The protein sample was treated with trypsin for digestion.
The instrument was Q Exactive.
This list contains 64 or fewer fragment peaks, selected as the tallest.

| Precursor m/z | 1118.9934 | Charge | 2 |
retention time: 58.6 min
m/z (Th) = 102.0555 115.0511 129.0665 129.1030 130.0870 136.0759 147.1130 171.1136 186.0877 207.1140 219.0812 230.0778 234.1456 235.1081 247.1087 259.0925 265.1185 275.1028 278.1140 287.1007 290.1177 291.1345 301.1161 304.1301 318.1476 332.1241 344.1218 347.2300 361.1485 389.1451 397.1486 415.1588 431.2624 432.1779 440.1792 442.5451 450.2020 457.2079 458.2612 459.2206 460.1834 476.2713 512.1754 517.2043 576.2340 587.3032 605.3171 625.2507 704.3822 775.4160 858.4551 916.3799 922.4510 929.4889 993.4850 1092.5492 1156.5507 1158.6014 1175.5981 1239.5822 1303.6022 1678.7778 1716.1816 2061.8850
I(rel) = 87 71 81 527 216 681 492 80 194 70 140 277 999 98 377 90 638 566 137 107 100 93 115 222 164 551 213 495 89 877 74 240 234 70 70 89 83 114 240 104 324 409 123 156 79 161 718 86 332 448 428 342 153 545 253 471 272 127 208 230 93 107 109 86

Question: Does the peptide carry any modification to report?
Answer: Yes. Mods: oxidation on M11 and oxidation on M14.

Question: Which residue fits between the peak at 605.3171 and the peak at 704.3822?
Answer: The gap comes to 99.0651. The residue that fits is valine (V), residue mass 99.0684.

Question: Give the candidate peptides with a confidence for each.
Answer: EYGGAGGDNLM(+15.99)YAM(+15.99)AVEELSK
Match probability: 0.99

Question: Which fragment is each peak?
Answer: {"234.1456": "y2", "389.1451": "b4-H2O", "605.3171": "y5", "136.0759": "imm(Y)", "265.1185": "a2", "275.1028": "b2-H2O", "332.1241": "b3-H2O", "929.4889": "y9-CH4SO", "129.1030": "y1-H2O", "347.2300": "y3", "147.1130": "y1", "775.4160": "y7", "858.4551": "y8-CH4SO", "476.2713": "y4", "916.3799": "b10-H2O", "704.3822": "y6", "460.1834": "b5-H2O", "230.0778": "internal-DN", "1156.5507": "y10", "993.4850": "y9", "458.2612": "y4-H2O", "130.0870": "y1-NH3", "344.1218": "internal-GGDN", "186.0877": "internal-GGA", "318.1476": "internal-M(+15.99)AV", "587.3032": "y5-H2O", "517.2043": "b6-H2O", "922.4510": "y8", "219.0812": "internal-AM(+15.99)", "278.1140": "internal-YGG", "301.1161": "internal-AGGD", "287.1007": "internal-GDN", "290.1177": "internal-AM(+15.99)A", "235.1081": "internal-YA", "1303.6022": "y11", "259.0925": "internal-EE", "102.0555": "a1", "129.0665": "internal-GA", "171.1136": "internal-AV", "115.0511": "internal-GG", "207.1140": "internal-YA-CO"}

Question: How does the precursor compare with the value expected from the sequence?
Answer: Calculated m/z: 1118.9905; error: +2.6 ppm.

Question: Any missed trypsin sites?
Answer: No, none.

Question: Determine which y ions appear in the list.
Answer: y1, y2, y3, y4, y5, y6, y7, y8, y9, y10 and y11.

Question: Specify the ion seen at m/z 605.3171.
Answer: It is y5 at m/z 605.3171: the last 5 residues (EELSK), charge 1+.